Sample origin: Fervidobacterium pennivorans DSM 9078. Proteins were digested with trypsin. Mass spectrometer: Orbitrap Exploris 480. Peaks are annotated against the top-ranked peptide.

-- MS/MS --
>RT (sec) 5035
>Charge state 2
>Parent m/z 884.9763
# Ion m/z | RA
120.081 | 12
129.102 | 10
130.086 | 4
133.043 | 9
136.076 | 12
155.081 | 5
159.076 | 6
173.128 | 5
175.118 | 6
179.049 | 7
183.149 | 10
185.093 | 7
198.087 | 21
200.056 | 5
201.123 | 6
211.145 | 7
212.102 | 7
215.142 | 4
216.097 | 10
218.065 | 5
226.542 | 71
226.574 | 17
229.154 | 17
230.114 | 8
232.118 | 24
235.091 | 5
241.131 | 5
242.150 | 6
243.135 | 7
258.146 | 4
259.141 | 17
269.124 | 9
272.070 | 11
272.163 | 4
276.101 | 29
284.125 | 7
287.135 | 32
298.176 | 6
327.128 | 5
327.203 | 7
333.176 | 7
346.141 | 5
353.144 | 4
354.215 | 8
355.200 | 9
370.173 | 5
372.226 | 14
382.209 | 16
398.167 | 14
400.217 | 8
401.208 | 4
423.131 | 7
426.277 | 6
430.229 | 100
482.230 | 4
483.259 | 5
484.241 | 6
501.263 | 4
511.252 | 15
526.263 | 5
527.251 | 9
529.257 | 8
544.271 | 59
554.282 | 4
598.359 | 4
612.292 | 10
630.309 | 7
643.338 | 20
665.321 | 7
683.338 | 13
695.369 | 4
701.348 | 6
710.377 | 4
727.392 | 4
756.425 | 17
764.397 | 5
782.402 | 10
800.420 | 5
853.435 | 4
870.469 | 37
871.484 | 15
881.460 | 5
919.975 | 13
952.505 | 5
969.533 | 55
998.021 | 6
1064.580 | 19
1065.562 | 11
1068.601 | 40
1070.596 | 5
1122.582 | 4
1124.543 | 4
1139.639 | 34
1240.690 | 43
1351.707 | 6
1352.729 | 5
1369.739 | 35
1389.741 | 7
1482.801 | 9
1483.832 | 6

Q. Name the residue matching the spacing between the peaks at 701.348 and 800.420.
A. Taking the difference yields 99.072, in agreement with valine (V), residue mass 99.068.

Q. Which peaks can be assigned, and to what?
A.
y3+: 333.176
y4+: 430.229
y5+: 544.271
y6+: 643.338
y7+: 756.425
y8+: 870.469
y9+: 969.533
y10+: 1068.601
y11+: 1139.639
y12+: 1240.690
y13+: 1369.739
y14+: 1482.801
b2+: 159.076
b3+: 216.097
b4+: 287.135
b5+: 400.217
b6+: 529.257
b7+: 630.309
b8+: 701.348
b9+: 800.420
y1-H2O+: 129.102
y1-NH3+: 130.086
y2-H2O+: 258.146
y5-H2O+: 526.263
y5-NH3+: 527.251
y8-NH3+: 853.435
y9-NH3+: 952.505
y13-H2O+: 1351.707
b3-H2O+: 198.087
b4-H2O+: 269.124
b5-H2O+: 382.209
b6-H2O+: 511.252
b7-H2O+: 612.292
b8-H2O+: 683.338
b9-H2O+: 782.402
b10-H2O+: 881.460
a4+: 259.141
a5+: 372.226
a6+: 501.263
int(PG): 155.081
int(NP): 212.102
int(TGA): 230.114
int(GAL): 242.150
int(LE): 243.135
int(PGE): 284.125
int(VNL): 327.203
int(NPGE): 398.167

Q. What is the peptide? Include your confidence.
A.
* GTGALETAVVNLVNPGEK, probability 0.99

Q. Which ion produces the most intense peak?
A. mz=430.229; ion=y4+; description=the last 4 residues (PGEK), charge 1+

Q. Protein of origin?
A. Serine-pyruvate aminotransferase/archaeal aspartate aminotransferase (Ferpe_0342, H9UAE0), residues 63 to 80.

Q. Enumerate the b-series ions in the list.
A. b2, b3, b4, b5, b6, b7, b8 and b9.

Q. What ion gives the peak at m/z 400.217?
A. The ion b5+ accounts for m/z 400.217: the first 5 residues (GTGAL), charge 1+.